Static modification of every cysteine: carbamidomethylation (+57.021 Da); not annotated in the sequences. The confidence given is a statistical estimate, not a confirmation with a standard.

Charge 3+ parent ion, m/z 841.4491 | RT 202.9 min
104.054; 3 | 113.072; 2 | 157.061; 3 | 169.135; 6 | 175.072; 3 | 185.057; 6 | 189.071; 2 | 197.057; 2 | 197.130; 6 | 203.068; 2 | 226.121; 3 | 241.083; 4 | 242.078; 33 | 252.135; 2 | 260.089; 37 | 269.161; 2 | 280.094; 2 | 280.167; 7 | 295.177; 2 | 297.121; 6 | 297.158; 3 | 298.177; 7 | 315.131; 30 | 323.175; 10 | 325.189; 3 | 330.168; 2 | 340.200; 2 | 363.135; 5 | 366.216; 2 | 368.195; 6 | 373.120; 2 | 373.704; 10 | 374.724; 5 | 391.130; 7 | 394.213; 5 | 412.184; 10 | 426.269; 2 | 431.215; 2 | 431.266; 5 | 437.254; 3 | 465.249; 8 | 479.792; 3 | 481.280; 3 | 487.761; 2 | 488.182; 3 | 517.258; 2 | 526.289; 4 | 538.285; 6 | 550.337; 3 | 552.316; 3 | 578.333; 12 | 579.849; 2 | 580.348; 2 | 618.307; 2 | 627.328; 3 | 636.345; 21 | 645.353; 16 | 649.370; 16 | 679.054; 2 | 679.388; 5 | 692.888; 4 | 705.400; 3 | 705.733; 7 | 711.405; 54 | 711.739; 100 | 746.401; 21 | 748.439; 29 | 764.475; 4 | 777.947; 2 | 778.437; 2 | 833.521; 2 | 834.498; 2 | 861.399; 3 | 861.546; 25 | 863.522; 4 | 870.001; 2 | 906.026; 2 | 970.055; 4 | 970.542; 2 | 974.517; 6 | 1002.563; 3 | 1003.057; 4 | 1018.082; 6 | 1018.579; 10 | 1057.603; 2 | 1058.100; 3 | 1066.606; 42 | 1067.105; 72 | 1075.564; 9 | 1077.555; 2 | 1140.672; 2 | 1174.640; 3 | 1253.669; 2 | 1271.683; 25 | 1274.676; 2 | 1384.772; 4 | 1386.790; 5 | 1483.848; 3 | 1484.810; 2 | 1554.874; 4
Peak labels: 104.054 [immonium M]; 175.072 [a2]; 185.057 [b2-H2O]; 203.068 [b2]; 226.121 [int(PGA)]; 242.078 [b3-H2O]; 252.135 [int(PPG)]; 260.089 [b3]; 280.167 [int(PVT-H2O)]; 297.158 [int(PGAA)]; 298.177 [int(PVT)]; 323.175 [int(PPGA)]; 330.168 [int(TLD)]; 363.135 [a4]; 368.195 [int(PGAAA)]; 373.120 [b4-H2O]; 373.704 [y6^2]; 391.130 [b4]; 394.213 [int(PPGAA)]; 431.215 [y7^2]; 465.249 [int(PPGAAA)]; 481.280 [int(PGAAAI)]; 487.761 [y8^2]; 488.182 [b5]; 526.289 [int(PVTLD)]; 538.285 [y9^2]; 636.345 [y11^2]; 645.353 [y5]; 692.888 [y12^2]; 746.401 [y6]; 777.947 [y14^2]; 870.001 [y16^2]; 974.517 [y8]; 1018.082 [y20^2]; 1018.579 [y20^2 13C]; 1057.603 [y21-H2O^2]; 1058.100 [y21-NH3^2]; 1066.606 [y21^2]; 1067.105 [y21^2 13C]; 1075.564 [y9]; 1174.640 [y10]; 1253.669 [y11-H2O]; 1271.683 [y11]; 1384.772 [y12]; 1483.848 [y13]; 1554.874 [y14]
Rank 1: N[Deamidated]SGMPPGAAAIAVLPVTLDTPMNRK
Match confidence: 99%
PTMs: deamidation on N1; Theoretical neutral mass: 2521.3033 Da; Precursor error: +8.8 ppm; Share of listed intensity explained: 51%; From protein: Dihydropteridine reductase (QDPR, P09417); Protein positions: 168-192; Measured neutral mass: 2521.325 Da; Stretches of unproven order: N1-S2, P6-A9, A10-I11, P21-K25

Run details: organism=Homo sapiens. Experimental condition: method: Q Exactive, LC-MS/MS. Enzyme used for proteolysis: trypsin. Frag. method: HCD.